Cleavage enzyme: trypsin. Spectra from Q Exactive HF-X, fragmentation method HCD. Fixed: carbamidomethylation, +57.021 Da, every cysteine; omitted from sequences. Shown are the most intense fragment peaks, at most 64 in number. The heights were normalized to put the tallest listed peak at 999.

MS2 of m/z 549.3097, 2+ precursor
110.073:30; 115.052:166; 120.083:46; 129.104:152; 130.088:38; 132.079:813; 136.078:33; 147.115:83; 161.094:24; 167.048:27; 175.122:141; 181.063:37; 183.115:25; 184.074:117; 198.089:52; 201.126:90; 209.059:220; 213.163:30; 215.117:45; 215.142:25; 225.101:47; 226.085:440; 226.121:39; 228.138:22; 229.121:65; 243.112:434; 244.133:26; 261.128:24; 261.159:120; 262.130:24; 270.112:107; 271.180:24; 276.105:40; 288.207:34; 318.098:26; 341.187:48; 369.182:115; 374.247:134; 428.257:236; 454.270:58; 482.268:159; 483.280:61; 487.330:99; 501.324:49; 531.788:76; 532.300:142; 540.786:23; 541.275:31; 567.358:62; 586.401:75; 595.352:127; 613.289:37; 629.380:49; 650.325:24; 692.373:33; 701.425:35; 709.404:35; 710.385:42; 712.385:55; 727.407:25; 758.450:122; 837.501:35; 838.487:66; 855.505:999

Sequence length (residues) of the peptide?
10 amino acid residues.

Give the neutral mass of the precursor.
Subtract 1.00728 from the m/z and multiply the result by 2: 1096.605 Da.

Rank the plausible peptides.
NQPGDVLLNK
Posterior probability: 99%

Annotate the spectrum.
147.115 y(1) | 261.159 y(2) | 374.247 y(3) | 487.330 y(4) | 586.401 y(5) | 701.425 y(6) | 758.450 y(7) | 855.505 y(8) | 428.257 y(8)++ | 243.112 b(2) | 129.104 y(1)-H2O | 130.088 y(1)-NH3 | 244.133 y(2)-NH3 | 837.501 y(8)-H2O | 838.487 y(8)-NH3 | 483.280 y(9)-H2O++ | 225.101 b(2)-H2O | 226.085 b(2)-NH3 | 215.117 a(2) | 213.163 internal VL | 226.121 internal QP | 228.138 internal LN | 270.112 internal PGD | 369.182 internal PGDV | 482.268 internal PGDVL | 595.352 internal PGDVLL